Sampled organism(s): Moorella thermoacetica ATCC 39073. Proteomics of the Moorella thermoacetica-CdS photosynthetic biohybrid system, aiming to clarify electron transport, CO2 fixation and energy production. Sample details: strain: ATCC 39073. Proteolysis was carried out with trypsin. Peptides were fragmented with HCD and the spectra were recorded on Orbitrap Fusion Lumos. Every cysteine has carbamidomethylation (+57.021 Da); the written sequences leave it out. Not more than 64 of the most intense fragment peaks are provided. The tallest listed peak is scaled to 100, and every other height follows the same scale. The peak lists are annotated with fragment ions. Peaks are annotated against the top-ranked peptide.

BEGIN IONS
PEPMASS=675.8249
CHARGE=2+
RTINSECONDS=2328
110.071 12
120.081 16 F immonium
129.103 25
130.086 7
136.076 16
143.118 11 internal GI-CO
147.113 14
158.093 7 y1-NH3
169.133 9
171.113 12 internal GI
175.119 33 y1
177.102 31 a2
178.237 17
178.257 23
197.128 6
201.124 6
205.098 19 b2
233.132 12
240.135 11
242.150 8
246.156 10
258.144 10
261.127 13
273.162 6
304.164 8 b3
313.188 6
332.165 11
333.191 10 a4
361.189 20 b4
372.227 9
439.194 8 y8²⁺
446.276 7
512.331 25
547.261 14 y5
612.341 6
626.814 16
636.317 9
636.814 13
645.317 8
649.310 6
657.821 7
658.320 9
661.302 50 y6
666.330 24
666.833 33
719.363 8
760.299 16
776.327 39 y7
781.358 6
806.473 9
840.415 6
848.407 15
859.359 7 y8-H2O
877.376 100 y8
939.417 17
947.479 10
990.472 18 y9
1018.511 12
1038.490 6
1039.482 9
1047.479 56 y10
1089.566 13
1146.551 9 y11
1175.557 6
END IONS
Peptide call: GFVGITDNGNNSR (confident, 99%)
Mods: none
Chemical formula: C55H87N19O21
Precursor mass error: +2.1 ppm
Bond coverage: 8 of 12
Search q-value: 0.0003
Precursor neutral mass: 1349.635 Da
Stretches of unproven order: G1-F2, G9-S12